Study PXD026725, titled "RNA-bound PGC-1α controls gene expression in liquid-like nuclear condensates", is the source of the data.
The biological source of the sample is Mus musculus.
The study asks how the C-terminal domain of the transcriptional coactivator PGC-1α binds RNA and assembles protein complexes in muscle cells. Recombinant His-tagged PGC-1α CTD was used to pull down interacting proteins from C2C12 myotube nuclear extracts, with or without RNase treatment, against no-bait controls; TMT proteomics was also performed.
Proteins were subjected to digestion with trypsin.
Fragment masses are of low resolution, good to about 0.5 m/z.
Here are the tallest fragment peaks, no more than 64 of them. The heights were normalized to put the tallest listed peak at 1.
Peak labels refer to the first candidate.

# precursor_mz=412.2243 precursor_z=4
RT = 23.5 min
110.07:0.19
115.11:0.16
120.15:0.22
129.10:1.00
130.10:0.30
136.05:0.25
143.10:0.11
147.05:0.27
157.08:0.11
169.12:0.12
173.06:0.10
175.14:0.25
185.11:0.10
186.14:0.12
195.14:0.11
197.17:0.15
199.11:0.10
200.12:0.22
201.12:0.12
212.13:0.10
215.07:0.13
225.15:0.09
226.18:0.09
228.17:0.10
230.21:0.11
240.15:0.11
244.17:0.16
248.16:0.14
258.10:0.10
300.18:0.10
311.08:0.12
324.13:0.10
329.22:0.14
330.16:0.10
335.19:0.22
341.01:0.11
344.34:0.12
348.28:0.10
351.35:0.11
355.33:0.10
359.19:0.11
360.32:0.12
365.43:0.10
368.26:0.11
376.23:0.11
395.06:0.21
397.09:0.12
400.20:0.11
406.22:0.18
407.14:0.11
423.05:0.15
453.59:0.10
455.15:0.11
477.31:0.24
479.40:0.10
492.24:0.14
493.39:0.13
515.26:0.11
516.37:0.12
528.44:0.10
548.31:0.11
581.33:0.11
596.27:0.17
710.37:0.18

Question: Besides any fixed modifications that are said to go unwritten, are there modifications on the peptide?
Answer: None.

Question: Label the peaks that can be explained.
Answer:
- 129.10: y1-H2O
- 147.05: y1
- 200.12: b2
- 248.16: y2
- 300.18: b6^2
- 335.19: y3
- 400.20: b4
- 406.22: y4
- 477.31: y5
- 548.31: y6
- 581.33: b6-H2O
- 710.37: b7-NH3

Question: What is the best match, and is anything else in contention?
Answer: AKAEQAKEEIAAASTK, very strong, 99%

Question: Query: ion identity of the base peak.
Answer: At m/z 129.10: y1-H2O, corresponding to the last residue (K), charge 1+ after loss of water.